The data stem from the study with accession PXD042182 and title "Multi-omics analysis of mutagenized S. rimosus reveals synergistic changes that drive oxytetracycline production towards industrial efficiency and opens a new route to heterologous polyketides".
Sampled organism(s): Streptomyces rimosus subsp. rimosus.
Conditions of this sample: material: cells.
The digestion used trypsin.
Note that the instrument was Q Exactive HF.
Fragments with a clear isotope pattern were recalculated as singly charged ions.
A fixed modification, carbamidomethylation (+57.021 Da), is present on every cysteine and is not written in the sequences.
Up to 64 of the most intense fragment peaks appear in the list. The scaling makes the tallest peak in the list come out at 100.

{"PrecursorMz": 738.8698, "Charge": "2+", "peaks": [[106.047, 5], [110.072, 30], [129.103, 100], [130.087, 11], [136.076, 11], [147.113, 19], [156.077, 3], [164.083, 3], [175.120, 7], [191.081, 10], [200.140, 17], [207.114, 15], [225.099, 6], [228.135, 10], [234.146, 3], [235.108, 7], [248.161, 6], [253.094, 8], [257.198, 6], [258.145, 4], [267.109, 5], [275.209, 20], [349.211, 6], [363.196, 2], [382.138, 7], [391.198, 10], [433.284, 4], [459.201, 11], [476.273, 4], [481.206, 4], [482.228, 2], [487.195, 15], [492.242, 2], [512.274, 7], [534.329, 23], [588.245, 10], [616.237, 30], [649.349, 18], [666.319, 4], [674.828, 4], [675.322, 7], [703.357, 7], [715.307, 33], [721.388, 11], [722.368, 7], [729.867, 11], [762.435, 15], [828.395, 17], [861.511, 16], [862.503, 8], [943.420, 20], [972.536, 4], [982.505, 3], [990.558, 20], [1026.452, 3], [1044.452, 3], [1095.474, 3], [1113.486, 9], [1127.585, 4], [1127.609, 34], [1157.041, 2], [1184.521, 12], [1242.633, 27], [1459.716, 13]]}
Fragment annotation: 110.072 = immonium H; 129.103 = y1-H2O; 130.087 = y1-NH3; 136.076 = immonium Y; 147.113 = y1; 200.140 = int(AK); 207.114 = a2; 225.099 = int(DH-CO); 235.108 = b2; 253.094 = int(DH); 257.198 = y2-H2O; 267.109 = int(HE); 275.209 = y2; 382.138 = int(DHE); 433.284 = y4; 459.201 = a4; 481.206 = int(DHEV); 487.195 = b4; 534.329 = y5; 588.245 = a5; 616.237 = b5; 649.349 = y6; 703.357 = y12 2+; 715.307 = b6; 729.867 = precursor-H2O 2+; 762.435 = y7; 828.395 = b7; 861.511 = y8; 943.420 = b8; 972.536 = y9-H2O; 990.558 = y9; 1026.452 = b9-H2O; 1044.452 = b9; 1113.486 = b10-H2O; 1127.609 = y10; 1184.521 = b11-H2O; 1242.633 = y11
Top candidate: AYDHEVIDTSAKK
Match probability: 0.99
PTMs: none; Chemical formula: C64H101N17O23; Calculated monoisotopic mass: 1475.7256 Da; Backbone bonds with an ion: 11 of 12; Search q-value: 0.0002; Source protein: Small ribosomal subunit protein uS10 (rpsJ, A0ABY3Z450); Residues: 12-24; Precursor neutral mass: 1475.725 Da; Order not fixed by the main ion series: S10-A11